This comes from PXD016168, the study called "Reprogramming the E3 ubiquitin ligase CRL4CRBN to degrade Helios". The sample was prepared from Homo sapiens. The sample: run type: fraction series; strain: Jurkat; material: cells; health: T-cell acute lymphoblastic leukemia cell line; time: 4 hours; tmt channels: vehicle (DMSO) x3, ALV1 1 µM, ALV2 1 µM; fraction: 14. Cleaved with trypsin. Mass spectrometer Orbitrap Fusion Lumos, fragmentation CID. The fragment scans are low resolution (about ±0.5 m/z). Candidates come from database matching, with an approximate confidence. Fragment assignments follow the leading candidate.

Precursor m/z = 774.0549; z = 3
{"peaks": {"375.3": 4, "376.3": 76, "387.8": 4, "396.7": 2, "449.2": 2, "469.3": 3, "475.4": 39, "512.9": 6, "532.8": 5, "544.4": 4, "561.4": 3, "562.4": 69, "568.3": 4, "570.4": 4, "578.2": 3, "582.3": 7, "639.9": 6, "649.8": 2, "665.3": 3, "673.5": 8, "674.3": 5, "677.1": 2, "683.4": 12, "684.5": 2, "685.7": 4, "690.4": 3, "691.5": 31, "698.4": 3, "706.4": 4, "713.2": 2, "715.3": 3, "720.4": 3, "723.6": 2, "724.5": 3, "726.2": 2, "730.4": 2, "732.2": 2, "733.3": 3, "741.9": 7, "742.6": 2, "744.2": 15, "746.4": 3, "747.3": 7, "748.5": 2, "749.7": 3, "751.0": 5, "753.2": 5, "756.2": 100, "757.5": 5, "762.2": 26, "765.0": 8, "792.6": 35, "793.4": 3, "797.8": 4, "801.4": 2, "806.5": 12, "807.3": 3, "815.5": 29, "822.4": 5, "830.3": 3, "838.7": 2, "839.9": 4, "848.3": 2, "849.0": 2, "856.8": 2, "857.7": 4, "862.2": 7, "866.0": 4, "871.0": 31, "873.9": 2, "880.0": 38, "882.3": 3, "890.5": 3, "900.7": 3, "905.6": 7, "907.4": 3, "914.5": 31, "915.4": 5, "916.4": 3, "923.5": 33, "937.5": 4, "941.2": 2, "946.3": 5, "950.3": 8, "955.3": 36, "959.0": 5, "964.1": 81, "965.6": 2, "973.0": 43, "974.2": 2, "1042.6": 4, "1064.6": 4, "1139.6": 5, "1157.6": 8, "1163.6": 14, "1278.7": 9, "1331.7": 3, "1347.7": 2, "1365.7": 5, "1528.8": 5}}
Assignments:
376.3: y1
475.4: y2
562.4: y3
691.5: y4
792.6: y5
1042.6: y7
1157.6: y8
822.4: b7
1064.6: b9
532.8: b9^2
1163.6: b10
582.3: b10^2
1278.7: b11
639.9: b11^2
1365.7: b12
683.4: b12^2
1528.8: b13
765.0: b13^2
815.5: b14^2
880.0: b15^2
923.5: b16^2
973.0: b17^2
673.5: y4-18
937.5: y6-18
1139.6: y8-18
806.5: b14-18^2
871.0: b15-18^2
914.5: b16-18^2
964.1: b17-18^2
674.3: y4-18 13C
793.4: y5 13C
Sequence: LLEAHEEQNVDSYTESVK(+229.16) (prob. 99%)
Theoretical neutral mass: 2319.1433 Da | Explained intensity: 63% | Bond coverage: 10 of 17 | Species: Homo sapiens | Observed mass: 2319.143 Da | Residues the ladder does not order: L1-E7, Q8-N9